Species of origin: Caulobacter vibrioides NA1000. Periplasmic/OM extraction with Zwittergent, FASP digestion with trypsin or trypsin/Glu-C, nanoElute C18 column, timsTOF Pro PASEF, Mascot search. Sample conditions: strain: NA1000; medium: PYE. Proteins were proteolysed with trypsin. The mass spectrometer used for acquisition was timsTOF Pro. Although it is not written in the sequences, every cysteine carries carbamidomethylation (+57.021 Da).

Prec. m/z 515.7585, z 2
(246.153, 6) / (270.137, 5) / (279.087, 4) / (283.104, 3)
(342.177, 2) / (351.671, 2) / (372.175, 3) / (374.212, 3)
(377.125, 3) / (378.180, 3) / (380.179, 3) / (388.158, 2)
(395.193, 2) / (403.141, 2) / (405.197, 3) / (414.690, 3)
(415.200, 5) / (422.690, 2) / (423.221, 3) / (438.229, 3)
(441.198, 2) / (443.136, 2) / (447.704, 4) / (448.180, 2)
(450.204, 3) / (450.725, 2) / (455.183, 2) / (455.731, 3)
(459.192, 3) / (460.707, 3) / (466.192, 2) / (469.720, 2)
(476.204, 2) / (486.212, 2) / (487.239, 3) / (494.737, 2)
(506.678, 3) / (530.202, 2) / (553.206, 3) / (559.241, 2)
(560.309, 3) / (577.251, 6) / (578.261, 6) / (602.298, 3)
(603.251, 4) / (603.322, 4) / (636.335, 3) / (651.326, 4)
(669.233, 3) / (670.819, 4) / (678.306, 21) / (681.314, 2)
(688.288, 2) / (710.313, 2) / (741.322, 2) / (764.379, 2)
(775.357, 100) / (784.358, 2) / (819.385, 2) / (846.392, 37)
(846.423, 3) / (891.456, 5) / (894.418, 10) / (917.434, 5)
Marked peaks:
mz,ion
246.153,y_2 +AR
476.204,y_4 +DD
577.251,y_5 +T
678.306,y_6 +T
775.357,y_7 +P
846.392,y_8 +A
917.434,y_9 +A
459.192,y_4-NH3
559.241,y_5-H2O
414.690,y_8-H2O^2
Candidate sequences:
1) LAAPTTDDAR (secure)
Mods: none; Chemical formula: C42H71N13O17; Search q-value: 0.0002; Taxon: Caulobacter vibrioides; Order not shown by the fragments: A9-R10